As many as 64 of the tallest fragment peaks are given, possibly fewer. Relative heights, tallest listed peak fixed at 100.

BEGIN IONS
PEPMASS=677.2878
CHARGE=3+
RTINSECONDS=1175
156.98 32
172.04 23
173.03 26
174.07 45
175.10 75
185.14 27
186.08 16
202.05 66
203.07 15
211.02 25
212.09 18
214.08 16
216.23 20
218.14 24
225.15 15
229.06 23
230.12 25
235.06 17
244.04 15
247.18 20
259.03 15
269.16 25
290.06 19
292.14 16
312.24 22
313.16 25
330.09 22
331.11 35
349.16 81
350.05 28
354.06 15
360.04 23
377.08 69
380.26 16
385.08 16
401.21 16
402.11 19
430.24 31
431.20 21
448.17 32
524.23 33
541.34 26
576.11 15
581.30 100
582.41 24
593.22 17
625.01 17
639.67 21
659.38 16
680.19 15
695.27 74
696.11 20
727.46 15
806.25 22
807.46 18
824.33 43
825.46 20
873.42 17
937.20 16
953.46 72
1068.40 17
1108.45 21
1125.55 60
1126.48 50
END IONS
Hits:
* NSFVNNTQGDEENGFSDR, almost certain, 99%
Modified residues: none | Chemical formula: C82H120N26O35 | Calculated monoisotopic mass: 2028.8409 Da | Error: +0.3 ppm | Explained intensity: 55% | Backbone bonds with an ion: 13 of 17 | From protein: Rho GTPase-activating protein 5 (ARHGAP5, Q13017) | Species: Homo sapiens | Measured neutral mass: 2028.842 Da
Marked peaks:
| m/z | ion |
|---|---|
| 581.30 | y5 |
| 349.16 | b3 |
| 175.10 | y1 |
| 695.27 | y6 |
| 953.46 | y8 |
| 377.08 | y3 |
| 202.05 | b2 |
| 1125.55 | y10 |
| 1126.48 | y10 M+1 |
| 174.07 | a2 |
| 824.33 | y7 |
| 331.11 | b3-18 |
| 524.23 | y4 |
| 448.17 | b4 |
| 430.24 | b4-18 |
| 350.05 | b3 M+1 |
| 582.41 | y5 M+1 |
| 1108.45 | y10-17 |
| 696.11 | y6 M+1 |
| 825.46 | y7 M+1 |
| 290.06 | y2 |
| 1068.40 | y9 |

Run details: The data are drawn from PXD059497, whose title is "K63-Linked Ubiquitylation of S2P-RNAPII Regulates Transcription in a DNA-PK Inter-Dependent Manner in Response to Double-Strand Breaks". The sample under study is from Homo sapiens. Recorded for this sample: strain: U2OS; material: cell lysate immunoprecipitate; treatment: neocarzinostatin; time: 2 h; antibody: S2P-RNAPII; extract: immunoprecipitation, on-bead digestion. Digested with trypsin. Acquired on Orbitrap Fusion Lumos with HCD. The fragment scans are low resolution (about ±0.5 m/z).